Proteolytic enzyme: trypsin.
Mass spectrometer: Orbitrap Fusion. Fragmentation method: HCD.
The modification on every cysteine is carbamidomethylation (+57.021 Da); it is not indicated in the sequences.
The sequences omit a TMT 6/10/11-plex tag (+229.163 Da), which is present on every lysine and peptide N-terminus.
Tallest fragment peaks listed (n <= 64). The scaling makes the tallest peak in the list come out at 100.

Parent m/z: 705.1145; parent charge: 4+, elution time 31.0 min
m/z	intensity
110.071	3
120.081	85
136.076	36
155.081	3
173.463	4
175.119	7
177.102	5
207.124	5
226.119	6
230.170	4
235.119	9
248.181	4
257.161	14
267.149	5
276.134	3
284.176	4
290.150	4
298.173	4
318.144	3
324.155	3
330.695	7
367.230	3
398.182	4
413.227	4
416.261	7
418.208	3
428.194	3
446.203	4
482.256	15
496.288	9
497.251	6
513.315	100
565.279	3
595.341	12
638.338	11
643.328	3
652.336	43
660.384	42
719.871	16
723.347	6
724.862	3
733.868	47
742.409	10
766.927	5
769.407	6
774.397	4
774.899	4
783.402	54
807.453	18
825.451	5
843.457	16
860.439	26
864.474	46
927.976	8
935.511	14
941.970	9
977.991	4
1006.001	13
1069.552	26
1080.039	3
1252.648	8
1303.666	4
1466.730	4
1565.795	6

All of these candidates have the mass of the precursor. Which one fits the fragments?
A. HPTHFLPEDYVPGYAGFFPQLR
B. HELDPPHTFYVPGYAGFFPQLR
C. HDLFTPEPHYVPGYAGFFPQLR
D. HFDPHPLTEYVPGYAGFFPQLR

Candidate C. Totals of matched b and y ions: 20 for A, 20 for B, 26 for C and 21 for D.

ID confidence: 0.99
What each peak is: 110.07 [Imm-H]; 120.08 [Imm-F]; 136.08 [Imm-Y]; 155.08 [int. PG]; 175.12 [y1]; 207.12 [int. PH-28]; 226.12 [int. PQ]; 230.17 [tag ion]; 235.12 [int. PH]; 257.16 [y4(2+)]; 276.13 [int. AGF]; 298.17 [b3(2+)]; 318.14 [int. PGY]; 324.16 [int. PEP]; 330.70 [y5(2+)]; 367.23 [b1]; 398.18 [int. PHY]; 413.23 [b5-18(2+)]; 416.26 [y3]; 446.20 [int. PGYAG]; 482.26 [b2]; 496.29 [y4-17]; 497.25 [int. PHYV]; 513.32 [y4]; 595.34 [b3]; 643.33 [b9-18(2+)]; 652.34 [b9(2+)]; 660.38 [y5]; 723.35 [int. PEPHYV]; 724.86 [b10-18(2+)]; 733.87 [b10(2+)]; 742.41 [b4]; 774.40 [b11-18(2+)]; 774.90 [b11-18(2+) M+1]; 783.40 [b11(2+)]; 807.45 [y6]; 825.45 [b5-18]; 843.46 [b5]; 860.44 [b13(2+)]; 864.47 [y7]; 935.51 [y8]; 941.97 [b14(2+)]; 1006.00 [b16(2+)]; 1069.55 [b7]; 1252.65 [y11]; 1303.67 [b9]; 1466.73 [b10]; 1565.80 [b11]